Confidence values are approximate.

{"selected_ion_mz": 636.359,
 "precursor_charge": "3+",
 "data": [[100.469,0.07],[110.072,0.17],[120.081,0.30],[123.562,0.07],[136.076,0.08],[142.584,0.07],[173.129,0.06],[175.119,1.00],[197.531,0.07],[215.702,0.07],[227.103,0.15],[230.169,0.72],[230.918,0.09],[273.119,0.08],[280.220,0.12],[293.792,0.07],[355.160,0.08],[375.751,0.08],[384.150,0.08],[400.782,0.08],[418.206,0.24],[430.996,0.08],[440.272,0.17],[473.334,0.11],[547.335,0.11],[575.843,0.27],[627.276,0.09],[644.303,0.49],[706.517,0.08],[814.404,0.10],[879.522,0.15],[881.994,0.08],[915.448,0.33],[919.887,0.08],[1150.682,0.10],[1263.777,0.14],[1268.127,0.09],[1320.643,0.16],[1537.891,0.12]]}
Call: [TMT6plex]-K[TMT6plex]YELTGLPEQDR, 0.99
Molecular formula: C79[13C]8H141N19[15N]2O26
Monoisotopic mass: 1906.0566 Da
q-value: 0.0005
Protein match: Isoform 4 of Tyrosine-protein kinase ABL2 (ABL2, P42684-4)
Species: Homo sapiens
Observed mass: 1906.055 Da
Fragment ions:
- y1, 175.119
- cleaved tag, 230.169
- y5, 644.303
- y8, 915.448
- b6 2+, 575.843
- y3, 418.206
- b3 2+, 440.272
- y11, 1320.643
- b3, 879.522
- internal PE, 227.103
- b7, 1263.777
- b5 2+, 547.335
- b6, 1150.682
- y7, 814.404
- y5-NH3, 627.276
- y2-NH3, 273.119
- b2 2+, 375.751
- imm Y, 136.076
- internal PEQ, 355.160

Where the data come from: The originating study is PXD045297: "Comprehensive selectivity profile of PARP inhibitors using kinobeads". In terms of species, the sample is from Homo sapiens. Conditions of this sample: material: lysate mix of HEK293, K-562, HepG2 cells and placenta; method: kinobeads pull-down, TMT labelled. Digestion protease: trypsin.